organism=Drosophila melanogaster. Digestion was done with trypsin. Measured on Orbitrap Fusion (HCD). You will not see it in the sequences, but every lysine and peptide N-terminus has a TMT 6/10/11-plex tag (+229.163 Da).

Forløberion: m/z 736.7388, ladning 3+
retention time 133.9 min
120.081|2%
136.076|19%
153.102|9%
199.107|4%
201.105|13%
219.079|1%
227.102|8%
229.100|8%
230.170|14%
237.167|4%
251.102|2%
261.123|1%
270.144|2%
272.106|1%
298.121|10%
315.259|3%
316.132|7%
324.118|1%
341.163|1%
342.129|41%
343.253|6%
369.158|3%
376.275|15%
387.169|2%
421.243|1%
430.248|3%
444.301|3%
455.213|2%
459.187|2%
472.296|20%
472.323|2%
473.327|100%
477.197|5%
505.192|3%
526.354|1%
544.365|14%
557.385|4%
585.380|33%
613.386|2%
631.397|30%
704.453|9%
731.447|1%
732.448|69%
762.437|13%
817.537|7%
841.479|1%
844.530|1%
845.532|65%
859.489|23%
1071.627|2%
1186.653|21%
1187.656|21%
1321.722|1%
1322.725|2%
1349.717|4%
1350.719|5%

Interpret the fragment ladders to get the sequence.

The neutral mass is 2207.195 Da for the 3+ precursor at m/z 736.7388.

y ions in order from the C-terminus, measured from water plus a proton (19.018):
y1 376.275: +357.257 = K(+229.16)
y2 473.327: +97.052 = P
y3 544.365: +71.038 = A
y4 631.397: +87.032 = S
y5 762.437: +131.040 = M
y6 859.489: +97.052 = P
Last y ion to whole peptide (MH+): 1348.71 = an unresolved gap

The b series goes from the N-terminus, and its starting value is a proton (1.007):
b1 343.253: +342.246 = L/I with the terminal +229.16
b2 472.296: +129.043 = E
b3 585.380: +113.084 = L/I
b4 732.448: +147.068 = F
b5 845.532: +113.084 = L/I
b7 1071.627: +226.095 = a mass that would fit E + P
b8 1186.653: +115.026 = D
b9 1349.717: +163.064 = Y

The steps fix LELFL[226.095]DYPMSAPK, where a mass stands for residues that they leave open. I and L are not distinguished.

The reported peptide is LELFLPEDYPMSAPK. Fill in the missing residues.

PE accounts for the 226.095 gap (calc. 226.095).
Calculated mass 2207.195 Da; observed 2207.195 Da.

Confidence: 0.99
Matched peaks: 473.33 is y2, 732.45 is b4, 845.53 is b5, 342.13 is internal PED, 585.38 is b3, 631.40 is y4, 859.49 is y6, 1187.66 is b8 13C, 1186.65 is b8, 472.30 is b2, 136.08 is Imm-Y, 376.28 is y1, 230.17 is tag ion, 544.37 is y3, 201.11 is internal PM-CO, 762.44 is y5, 298.12 is internal PMS-H2O, 704.45 is a4, 229.10 is internal PM, 227.10 is internal PE, 817.54 is a5, 316.13 is internal PMS, 343.25 is b1, 1350.72 is b9 13C, 237.17 is y2^2, 557.39 is a3, 199.11 is internal PE-CO, 1349.72 is b9, 505.19 is internal PEDY, 315.26 is a1, 430.25 is y6^2, 444.30 is a2, 455.21 is internal LPED, 120.08 is Imm-F, 1071.63 is b7, 387.17 is internal PMSA, 1322.73 is a9 13C, 613.39 is y4-H2O, 1321.72 is a9, 841.48 is y6-H2O, 526.35 is y3-H2O, 421.24 is y6-H2O^2, 324.12 is internal PED-H2O, 261.12 is internal YP, 219.08 is internal MS